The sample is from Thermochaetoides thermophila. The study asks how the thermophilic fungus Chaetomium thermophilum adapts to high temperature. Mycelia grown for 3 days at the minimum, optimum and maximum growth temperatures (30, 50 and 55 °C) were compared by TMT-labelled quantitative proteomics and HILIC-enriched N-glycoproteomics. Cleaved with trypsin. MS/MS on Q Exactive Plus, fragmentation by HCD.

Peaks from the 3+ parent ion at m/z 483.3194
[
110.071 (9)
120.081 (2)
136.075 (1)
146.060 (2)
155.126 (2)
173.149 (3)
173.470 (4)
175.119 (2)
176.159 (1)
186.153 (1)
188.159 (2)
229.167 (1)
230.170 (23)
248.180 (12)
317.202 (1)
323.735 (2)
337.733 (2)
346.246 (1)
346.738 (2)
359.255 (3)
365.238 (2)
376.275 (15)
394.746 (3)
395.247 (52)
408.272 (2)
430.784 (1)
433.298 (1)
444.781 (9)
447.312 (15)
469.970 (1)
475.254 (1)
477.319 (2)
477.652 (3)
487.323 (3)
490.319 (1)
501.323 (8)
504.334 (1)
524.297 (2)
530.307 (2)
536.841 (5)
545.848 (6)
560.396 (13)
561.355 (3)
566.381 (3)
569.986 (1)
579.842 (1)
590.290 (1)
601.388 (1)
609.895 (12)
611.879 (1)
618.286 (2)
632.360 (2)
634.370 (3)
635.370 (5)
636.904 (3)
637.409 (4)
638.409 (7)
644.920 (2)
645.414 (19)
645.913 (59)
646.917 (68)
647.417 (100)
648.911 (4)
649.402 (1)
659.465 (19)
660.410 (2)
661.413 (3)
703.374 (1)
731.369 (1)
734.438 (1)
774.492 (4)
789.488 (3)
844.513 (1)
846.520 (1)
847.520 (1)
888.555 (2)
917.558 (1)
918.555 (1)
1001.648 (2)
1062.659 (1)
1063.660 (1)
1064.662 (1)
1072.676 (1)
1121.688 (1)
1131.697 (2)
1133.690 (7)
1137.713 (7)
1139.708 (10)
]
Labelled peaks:
376.28: y1 +K[TMT6plex]
447.31: y2 +A
560.40: y3 +L
659.47: y4 +V
774.49: y5 +D
566.38: y6++ +K[TMT6plex]
317.20: b1 +[TMT6plex]-S
337.73: b2++ +K[TMT6plex]
789.49: b3 +D
395.25: b3++
888.56: b4 +V
444.78: b4++
1001.65: b5 +L
501.32: b5++
1072.68: b6 +A
536.84: b6++
477.32: precursor-H2O+++
230.17: whole tag
477.65: precursor-H2O+++ M+1
Sequences that fit:
* [TMT6plex]-SK[TMT6plex]DVLAK[TMT6plex] (prob. 0.99)
Modifications: a TMT 6/10/11-plex tag on the N-terminus, a TMT 6/10/11-plex tag on K2 and a TMT 6/10/11-plex tag on K7
Share of listed intensity explained: 30%
Protein: t-SNARE coiled-coil homology domain-containing protein (CTHT_0031490, G0S4M0)
Precursor neutral mass: 1446.936 Da
Residues the ladder does not order: none